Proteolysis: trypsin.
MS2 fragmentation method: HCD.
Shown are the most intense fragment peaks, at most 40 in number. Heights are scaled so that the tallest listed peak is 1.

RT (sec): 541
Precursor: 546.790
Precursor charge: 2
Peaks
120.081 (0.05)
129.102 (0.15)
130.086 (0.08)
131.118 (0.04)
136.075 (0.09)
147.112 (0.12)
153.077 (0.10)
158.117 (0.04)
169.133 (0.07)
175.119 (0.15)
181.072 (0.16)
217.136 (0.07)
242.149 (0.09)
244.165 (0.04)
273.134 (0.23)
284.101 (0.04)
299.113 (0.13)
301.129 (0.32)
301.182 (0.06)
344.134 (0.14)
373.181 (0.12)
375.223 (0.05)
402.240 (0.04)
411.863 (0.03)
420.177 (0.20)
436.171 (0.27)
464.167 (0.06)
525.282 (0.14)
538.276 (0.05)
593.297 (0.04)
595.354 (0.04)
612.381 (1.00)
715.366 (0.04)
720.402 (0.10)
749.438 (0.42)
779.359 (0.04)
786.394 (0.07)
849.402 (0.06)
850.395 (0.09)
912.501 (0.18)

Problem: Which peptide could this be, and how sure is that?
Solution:
#1 [+43.0058]-HYHPIVQR | 0.90

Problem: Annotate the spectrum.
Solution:
136.075	imm. Y
153.077	a1
175.119	y1
181.072	b1
273.134	int. YH-28
301.129	int. YH
344.134	b2
375.223	y6^2+
402.240	y3
538.276	parent-17^2+
595.354	y5-17
612.381	y5
749.438	y6
912.501	y7